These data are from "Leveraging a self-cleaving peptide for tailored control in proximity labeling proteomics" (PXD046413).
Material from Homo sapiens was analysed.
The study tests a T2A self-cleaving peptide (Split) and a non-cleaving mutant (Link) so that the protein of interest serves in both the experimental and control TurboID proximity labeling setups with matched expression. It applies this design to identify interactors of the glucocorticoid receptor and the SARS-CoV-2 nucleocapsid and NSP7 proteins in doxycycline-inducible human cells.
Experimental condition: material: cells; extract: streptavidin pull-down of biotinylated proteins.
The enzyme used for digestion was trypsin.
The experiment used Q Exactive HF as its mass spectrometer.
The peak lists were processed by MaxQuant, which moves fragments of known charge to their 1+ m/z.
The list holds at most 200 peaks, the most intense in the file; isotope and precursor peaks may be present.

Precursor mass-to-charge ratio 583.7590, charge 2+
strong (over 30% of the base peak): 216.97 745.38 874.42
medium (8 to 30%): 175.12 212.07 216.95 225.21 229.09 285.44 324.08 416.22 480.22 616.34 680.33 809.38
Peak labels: 874.42 y8-CH4SO+, 745.38 y7-CH4SO+, 616.34 y6-CH4SO+, 680.33 y6+, 212.07 b2-NH3+, 416.22 y4-CH4SO+, 809.38 y7+, 480.22 y4+, 229.09 b2+, 175.12 y1+
Sequence: NNEETVM(+15.99)SAR
Chance of being right: 99%
Elemental formula: C44H75N15O20S | Calculated mass: 1165.5034 Da | Error: +0.1 ppm | Backbone bonds with an ion: 5 of 9 | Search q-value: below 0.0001 | Neutral mass: 1165.503 Da